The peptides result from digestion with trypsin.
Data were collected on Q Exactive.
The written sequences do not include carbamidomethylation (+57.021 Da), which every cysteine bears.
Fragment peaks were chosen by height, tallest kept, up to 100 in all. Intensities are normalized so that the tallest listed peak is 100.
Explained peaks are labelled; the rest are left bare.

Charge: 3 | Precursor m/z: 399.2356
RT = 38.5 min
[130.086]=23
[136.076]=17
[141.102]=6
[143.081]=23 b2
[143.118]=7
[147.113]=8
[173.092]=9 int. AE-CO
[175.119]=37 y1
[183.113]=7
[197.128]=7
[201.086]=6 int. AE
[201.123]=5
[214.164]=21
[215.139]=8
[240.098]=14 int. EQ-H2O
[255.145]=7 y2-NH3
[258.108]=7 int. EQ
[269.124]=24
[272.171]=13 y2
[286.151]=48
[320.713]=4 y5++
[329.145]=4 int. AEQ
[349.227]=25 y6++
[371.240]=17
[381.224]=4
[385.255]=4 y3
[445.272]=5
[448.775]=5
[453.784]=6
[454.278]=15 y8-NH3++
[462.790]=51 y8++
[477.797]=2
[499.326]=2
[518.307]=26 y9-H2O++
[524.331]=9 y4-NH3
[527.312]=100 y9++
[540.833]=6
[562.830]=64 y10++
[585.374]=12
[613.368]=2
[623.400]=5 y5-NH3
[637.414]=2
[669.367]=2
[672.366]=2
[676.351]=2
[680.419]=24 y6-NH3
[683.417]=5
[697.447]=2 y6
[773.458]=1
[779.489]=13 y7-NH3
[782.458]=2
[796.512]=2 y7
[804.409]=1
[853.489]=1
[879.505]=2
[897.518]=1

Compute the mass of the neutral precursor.
From (m/z − 1.00728) × 3 we get 1194.685 Da.

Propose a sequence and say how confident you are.
AAEQVGVRIPR [99%]

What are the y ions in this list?
y1, y2, y3, y5, y6, y7, y8, y9 and y10.